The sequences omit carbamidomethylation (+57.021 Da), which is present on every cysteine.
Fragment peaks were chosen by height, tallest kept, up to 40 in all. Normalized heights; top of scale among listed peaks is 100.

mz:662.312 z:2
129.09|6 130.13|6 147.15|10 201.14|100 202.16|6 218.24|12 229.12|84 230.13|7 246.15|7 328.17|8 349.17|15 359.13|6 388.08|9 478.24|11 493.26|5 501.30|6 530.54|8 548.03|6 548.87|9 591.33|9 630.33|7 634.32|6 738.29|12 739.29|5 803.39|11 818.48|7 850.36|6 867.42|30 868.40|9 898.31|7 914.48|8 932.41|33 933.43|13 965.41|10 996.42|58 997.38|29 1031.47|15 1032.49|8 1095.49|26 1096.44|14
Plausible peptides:
1. DLVEEM[Oxidation]LEMAK (very high)
Mods: oxidation on M6 | Theoretical neutral mass: 1322.6098 Da | Backbone bonds with an ion: 9 of 10 | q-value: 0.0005 | Protein: Apolipoprotein Bb, tandem duplicate 1 isoform X1 (apobb.1, A0A8M2B7H0) | Protein positions: 406-416 | Species: Danio rerio | Observed mass: 1322.609 Da | Stretches of unproven order: D1-L2
Peak identities: 147.15 (y1) | 218.24 (y2) | 349.17 (y3) | 478.24 (y4) | 591.33 (y5) | 738.29 (y6) | 867.42 (y7) | 996.42 (y8) | 1095.49 (y9) | 229.12 (b2) | 328.17 (b3) | 129.09 (y1-H2O) | 850.36 (y7-NH3) | 201.14 (a2) | 818.48 (a7) | 739.29 (y6+i) | 868.40 (y7+i) | 997.38 (y8+i) | 1096.44 (y9+i)

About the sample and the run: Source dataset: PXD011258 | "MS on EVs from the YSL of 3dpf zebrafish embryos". The sample originates from Danio rerio. The sample: material: extracellular vesicles. Proteolytic enzyme: trypsin. Instrument: LTQ Orbitrap (fragmentation by HCD). Low-resolution MS/MS; allow 0.5 m/z on fragment masses.